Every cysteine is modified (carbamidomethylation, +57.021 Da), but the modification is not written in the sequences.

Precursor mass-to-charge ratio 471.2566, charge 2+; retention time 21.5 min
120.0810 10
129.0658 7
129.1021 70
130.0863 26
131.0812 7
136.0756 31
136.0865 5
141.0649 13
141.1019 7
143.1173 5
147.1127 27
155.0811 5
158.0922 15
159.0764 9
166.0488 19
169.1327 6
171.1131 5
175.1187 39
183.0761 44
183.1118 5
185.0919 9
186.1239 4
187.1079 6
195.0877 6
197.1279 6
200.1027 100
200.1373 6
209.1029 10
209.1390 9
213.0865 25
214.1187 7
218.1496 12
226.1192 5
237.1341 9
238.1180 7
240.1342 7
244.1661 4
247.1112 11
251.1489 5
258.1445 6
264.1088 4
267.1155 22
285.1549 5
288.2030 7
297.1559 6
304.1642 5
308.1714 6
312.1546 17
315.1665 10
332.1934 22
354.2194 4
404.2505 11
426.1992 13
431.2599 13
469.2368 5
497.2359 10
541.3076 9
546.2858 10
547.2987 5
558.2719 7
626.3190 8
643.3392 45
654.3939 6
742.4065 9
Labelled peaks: 147.1127 (y1); 218.1496 (y2); 332.1934 (y3); 431.2599 (y4); 546.2858 (y5); 643.3392 (y6); 742.4065 (y7); 200.1027 (b2); 129.1021 (y1-H2O); 130.0863 (y1-NH3); 200.1373 (y2-H2O); 315.1665 (y3-NH3); 626.3190 (y6-NH3); 183.0761 (b2-NH3); 285.1549 (int. VNA); 312.1546 (int. VPD); 426.1992 (int. PDVN); 497.2359 (int. PDVNA)
Proposed sequence: AQVPDVNAK
Conf.: 0.99
Formula: C40H68N12O14 | Theoretical neutral mass: 940.4978 Da | Matched intensity: 51% | Bond coverage: 7 of 8 | Taxon: Proteus mirabilis | Observed mass: 940.499 Da | Order not fixed by the main ion series: A1-Q2

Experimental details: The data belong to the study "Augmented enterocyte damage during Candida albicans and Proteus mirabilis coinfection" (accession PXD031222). Species in the dataset: Candida albicans and Proteus mirabilis HI4320. Sample details: strain: HI4320; medium: KBM cell culture medium; treatment: none (unconditioned medium); time: 5 h. Enzymatic digestion was performed using trypsin. The measurements were made on Q Exactive HF.